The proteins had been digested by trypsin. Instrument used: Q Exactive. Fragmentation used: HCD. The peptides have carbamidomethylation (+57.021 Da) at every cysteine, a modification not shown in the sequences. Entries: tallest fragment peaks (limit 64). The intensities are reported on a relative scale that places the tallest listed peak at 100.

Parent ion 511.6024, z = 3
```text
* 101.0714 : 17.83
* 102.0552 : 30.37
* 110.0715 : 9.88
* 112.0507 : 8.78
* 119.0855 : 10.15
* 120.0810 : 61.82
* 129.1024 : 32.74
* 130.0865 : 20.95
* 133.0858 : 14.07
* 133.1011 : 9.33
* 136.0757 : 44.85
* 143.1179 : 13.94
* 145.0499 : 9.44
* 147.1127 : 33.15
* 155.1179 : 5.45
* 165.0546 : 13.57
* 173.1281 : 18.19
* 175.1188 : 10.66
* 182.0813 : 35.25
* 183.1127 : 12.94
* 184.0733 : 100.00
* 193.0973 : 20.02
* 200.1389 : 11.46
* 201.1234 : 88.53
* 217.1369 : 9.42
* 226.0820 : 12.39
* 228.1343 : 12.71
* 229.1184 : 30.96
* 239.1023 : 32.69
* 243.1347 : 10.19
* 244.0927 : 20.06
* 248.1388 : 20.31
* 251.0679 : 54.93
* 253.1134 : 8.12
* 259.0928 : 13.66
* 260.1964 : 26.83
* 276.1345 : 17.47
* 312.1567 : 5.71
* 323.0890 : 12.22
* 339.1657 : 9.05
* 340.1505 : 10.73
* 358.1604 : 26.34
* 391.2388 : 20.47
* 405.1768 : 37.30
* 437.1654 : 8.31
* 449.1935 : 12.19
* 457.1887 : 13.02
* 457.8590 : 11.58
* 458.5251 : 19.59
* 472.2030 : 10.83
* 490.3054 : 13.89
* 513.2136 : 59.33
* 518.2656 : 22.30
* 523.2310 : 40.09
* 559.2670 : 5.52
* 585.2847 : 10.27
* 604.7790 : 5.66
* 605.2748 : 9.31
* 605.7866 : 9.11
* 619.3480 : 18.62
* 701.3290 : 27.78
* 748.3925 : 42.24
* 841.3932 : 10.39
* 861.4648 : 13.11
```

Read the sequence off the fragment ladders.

The 3+ precursor at m/z 511.6024 corresponds to a neutral mass of 1531.785 Da.

The y series goes from the C-terminus, and its starting value is water plus a proton (19.018):
y1 147.1127: +128.0949 = K
y2 260.1964: +113.0837 = L/I
y3 391.2388: +131.0424 = M
y4 490.3054: +99.0666 = V
y5 619.3480: +129.0426 = E
y6 748.3925: +129.0445 = E
Last y -> MH+ (whole peptide): 784.40 = a stretch of undetermined residues

b series | from N-terminus | start H+ (1.007):
b2 229.1184: +228.1111 = perhaps D + L/I, or E + V, or M + P (order unknown)
b3 358.1604: +129.0420 = E
b4 472.2030: +114.0426 = N
b5 585.2847: +113.0817 = L/I

From b 585.2847, y 748.3925 and the neutral mass: 200.12 = perhaps L/I + S, or T + V (order unknown)

Together the steps give [gap 228.1111]ENL[gap 200.12]EEVMLK, with each open stretch written as its mass. Mass does not tell L from I, so L stands for either.

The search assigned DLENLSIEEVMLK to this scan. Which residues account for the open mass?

Gap 228.1111 -> DL (228.111)
Gap 200.12 -> SI (200.116)
Peptide mass: 1531.780 Da (calculated).

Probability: 99%
Annotated peaks:
- immonium E, 102.0552
- y1-H2O, 129.1024
- y1-NH3, 130.0865
- y1, 147.1127
- a2, 201.1234
- b2, 229.1184
- y2, 260.1964
- b3-H2O, 340.1505
- b3, 358.1604
- y3, 391.2388
- b4, 472.2030
- y4, 490.3054
- b5, 585.2847
- y5, 619.3480
- y6, 748.3925